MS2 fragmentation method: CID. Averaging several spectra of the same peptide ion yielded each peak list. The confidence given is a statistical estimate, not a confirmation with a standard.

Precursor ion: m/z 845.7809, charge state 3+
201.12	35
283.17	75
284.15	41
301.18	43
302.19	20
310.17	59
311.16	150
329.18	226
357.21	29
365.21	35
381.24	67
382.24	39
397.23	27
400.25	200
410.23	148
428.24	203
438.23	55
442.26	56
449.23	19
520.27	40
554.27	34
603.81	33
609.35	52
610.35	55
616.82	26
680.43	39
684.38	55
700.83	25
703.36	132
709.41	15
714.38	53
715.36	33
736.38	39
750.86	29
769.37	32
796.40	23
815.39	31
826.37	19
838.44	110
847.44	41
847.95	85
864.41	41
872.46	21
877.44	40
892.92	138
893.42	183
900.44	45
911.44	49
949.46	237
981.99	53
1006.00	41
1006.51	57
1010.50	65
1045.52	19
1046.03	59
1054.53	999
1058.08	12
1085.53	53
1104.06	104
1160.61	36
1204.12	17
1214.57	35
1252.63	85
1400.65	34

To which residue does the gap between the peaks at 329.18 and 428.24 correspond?
The gap equals 99.06 and corresponds to valine (V), which has a residue mass of 99.07.

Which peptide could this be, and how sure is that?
{"GASLVPLLGIDVWEHAYYLQYK": "confident"}

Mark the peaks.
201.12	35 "int SL"
283.17	75 "unknown"
284.15	41 "unknown"
301.18	43 "a4"
302.19	20 "a4+i"
310.17	59 "y2"
311.16	150 "b4-H2O"
329.18	226 "b4"
357.21	29 "unknown"
365.21	35 "unknown"
381.24	67 "int PLLG"
382.24	39 "unknown"
397.23	27 "unknown"
400.25	200 "a5"
410.23	148 "b5-H2O"
428.24	203 "b5"
438.23	55 "y3"
442.26	56 "unknown"
449.23	19 "unknown"
520.27	40 "unknown"
554.27	34 "unknown"
603.81	33 "unknown"
609.35	52 "int PLLGID"
610.35	55 "unknown"
616.82	26 "unknown"
680.43	39 "unknown"
684.38	55 "unknown"
700.83	25 "y10^2"
703.36	132 "unknown"
709.41	15 "unknown"
714.38	53 "y5"
715.36	33 "unknown"
736.38	39 "unknown"
750.86	29 "unknown"
769.37	32 "unknown"
796.40	23 "unknown"
815.39	31 "unknown"
826.37	19 "unknown"
838.44	110 "unknown"
847.44	41 "unknown"
847.95	85 "unknown"
864.41	41 "y13^2"
872.46	21 "unknown"
877.44	40 "y6"
892.92	138 "y14^2"
893.42	183 "y14^2+i"
900.44	45 "unknown"
911.44	49 "unknown"
949.46	237 "y15^2"
981.99	53 "unknown"
1006.00	41 "y16^2"
1006.51	57 "y16^2+i"
1010.50	65 "unknown"
1045.52	19 "y17-H2O^2"
1046.03	59 "y17-NH3^2"
1054.53	999 "y17^2"
1058.08	12 "unknown"
1085.53	53 "y8"
1104.06	104 "y18^2"
1160.61	36 "y19^2"
1204.12	17 "y20^2"
1214.57	35 "y9"
1252.63	85 "unknown"
1400.65	34 "y10"

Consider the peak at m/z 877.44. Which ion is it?
That peak, m/z 877.44, is y6: the last 6 residues (YYLQYK), charge 1+.

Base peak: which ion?
m/z 1054.53 is labelled y17^2, which refers to the last 17 residues (PLLGIDVWEHAYYLQYK), charge 2+.

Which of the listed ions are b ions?
b4 and b5.

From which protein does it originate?
Superoxide dismutase [Mn] 3.1, mitochondrial (SODA.4, P09233), residues 186 to 207; it is shared, with other genes numbering 3.